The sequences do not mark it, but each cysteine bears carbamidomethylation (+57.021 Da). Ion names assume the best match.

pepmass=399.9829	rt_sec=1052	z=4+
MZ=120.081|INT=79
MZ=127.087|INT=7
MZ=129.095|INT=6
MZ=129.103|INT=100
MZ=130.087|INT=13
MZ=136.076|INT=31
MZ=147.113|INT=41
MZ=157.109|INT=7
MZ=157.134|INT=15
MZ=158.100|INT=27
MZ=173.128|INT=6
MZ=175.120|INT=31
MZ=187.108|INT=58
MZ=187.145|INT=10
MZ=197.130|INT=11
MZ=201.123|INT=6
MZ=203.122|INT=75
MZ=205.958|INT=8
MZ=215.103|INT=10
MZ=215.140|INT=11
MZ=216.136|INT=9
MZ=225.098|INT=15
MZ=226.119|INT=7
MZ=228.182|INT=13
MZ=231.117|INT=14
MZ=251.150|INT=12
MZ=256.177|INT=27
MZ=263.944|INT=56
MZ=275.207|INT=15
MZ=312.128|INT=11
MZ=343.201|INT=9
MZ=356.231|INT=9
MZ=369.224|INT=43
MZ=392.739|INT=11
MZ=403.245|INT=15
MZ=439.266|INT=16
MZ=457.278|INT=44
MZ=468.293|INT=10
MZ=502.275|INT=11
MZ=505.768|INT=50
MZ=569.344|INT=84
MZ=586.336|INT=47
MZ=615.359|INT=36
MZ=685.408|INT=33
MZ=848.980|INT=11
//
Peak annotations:
129.103: y1-H2O
130.087: y1-NH3
147.113: y1
226.119: b2-NH3
275.207: y2
343.201: y6++
356.231: b3
392.739: y7++
439.266: b4-H2O
457.278: b4
505.768: y9-NH3++
586.336: y5
685.408: y6
Hits:
  NKITLQDVVSHSKK (confident)
Modifications: none
Formula: C69H121N21O22
Monoisotopic mass: 1595.8995 Da
Precursor error: +1.9 ppm
Intensity explained: 34%
Protein match: Ras GTPase-activating-like protein IQGAP1 (Iqgap1, Q9JKF1)
Organism: Mus musculus

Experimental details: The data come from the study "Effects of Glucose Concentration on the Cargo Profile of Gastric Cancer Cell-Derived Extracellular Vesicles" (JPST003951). Species sampled: Mus musculus. Recorded for this sample: strain: GAN-KP gastric cancer cells; material: extracellular vesicles from conditioned medium. Enzymatic digestion was performed using trypsin. Which instrument? Q Exactive.